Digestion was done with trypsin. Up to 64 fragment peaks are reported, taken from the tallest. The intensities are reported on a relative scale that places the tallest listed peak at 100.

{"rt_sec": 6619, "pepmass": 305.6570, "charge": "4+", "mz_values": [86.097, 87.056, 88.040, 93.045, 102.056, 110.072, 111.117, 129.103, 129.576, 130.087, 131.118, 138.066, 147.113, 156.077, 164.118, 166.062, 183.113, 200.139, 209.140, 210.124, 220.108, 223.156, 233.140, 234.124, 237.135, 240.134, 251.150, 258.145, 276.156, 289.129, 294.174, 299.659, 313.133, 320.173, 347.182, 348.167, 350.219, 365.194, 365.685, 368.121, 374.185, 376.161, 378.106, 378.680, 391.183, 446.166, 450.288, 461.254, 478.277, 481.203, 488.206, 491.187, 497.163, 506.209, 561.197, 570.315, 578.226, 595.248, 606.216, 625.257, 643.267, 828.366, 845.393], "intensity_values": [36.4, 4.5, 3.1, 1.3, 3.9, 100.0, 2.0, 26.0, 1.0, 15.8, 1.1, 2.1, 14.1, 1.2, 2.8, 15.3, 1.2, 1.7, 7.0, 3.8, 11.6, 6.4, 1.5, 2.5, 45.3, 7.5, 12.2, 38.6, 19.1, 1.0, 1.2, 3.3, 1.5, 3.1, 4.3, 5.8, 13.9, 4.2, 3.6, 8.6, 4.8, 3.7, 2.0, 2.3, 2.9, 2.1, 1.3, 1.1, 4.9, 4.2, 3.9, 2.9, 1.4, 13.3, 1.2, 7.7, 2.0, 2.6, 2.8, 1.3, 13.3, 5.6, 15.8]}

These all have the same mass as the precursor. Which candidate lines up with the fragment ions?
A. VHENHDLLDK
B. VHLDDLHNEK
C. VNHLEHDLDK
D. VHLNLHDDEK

The peptide is VHLNLHDDEK (D). Matched b and y ions: 4 for A, 6 for B, 5 for C and 9 for D.

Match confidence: very strong, 99%
Marked peaks:
mz,ion
147.113,y1
276.156,y2
391.183,y3
506.209,y4
643.267,y5
378.680,y6++
374.185,y9+++
237.135,b2
350.219,b3
129.103,y1-H2O
130.087,y1-NH3
258.145,y2-H2O
129.576,y2-H2O++
625.257,y5-H2O
313.133,y5-H2O++
209.140,a2
223.156,internal HL-CO
251.150,internal HL
365.194,internal HLN
368.121,internal HDD
478.277,internal HLNL
481.203,internal LHDD
497.163,internal HDDE
86.097,Imm-L/I
87.056,Imm-N
88.040,Imm-D
102.056,Imm-E
110.072,Imm-H